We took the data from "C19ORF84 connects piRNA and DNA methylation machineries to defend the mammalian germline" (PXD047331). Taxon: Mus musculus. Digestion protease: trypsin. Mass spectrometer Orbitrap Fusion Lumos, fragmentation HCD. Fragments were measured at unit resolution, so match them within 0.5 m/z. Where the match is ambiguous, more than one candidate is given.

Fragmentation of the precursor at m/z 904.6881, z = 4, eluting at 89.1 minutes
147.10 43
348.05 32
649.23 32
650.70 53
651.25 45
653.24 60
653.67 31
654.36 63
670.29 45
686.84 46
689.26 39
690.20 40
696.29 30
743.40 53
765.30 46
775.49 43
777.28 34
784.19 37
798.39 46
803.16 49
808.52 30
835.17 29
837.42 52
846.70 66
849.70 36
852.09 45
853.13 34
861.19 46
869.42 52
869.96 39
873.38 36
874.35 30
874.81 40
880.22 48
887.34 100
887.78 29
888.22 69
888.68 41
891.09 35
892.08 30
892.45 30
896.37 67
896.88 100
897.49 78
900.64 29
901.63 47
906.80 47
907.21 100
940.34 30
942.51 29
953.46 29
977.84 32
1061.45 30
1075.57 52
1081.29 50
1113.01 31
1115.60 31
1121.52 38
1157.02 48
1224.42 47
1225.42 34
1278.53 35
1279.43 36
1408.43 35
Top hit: GASC[Carbamidomethyl]SGEEEGARLPEGKPVQVATPM[Oxidation]VASSEAVAAEK - strong, 90%
PTMs: carbamidomethylation on C4 and oxidation on M25; Formula: C149H247N43O57S2; Precursor error: +1.1 ppm; Matched intensity: 9%; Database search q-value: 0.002; Protein: Rab11 family-interacting protein 5 (Rab11fip5, Q8R361); Location: 412-447; Organism: Mus musculus; Stretches of unproven order: G1-E7, E8-L13, P14-E15, G16-P18, V19-M25, V26-E35
Identified fragments: 147.10 is y1, 649.23 is b7, 696.29 is y21+++, 906.80 is b18++, 1061.45 is y11, 1157.02 is y23++, 1278.53 is b25++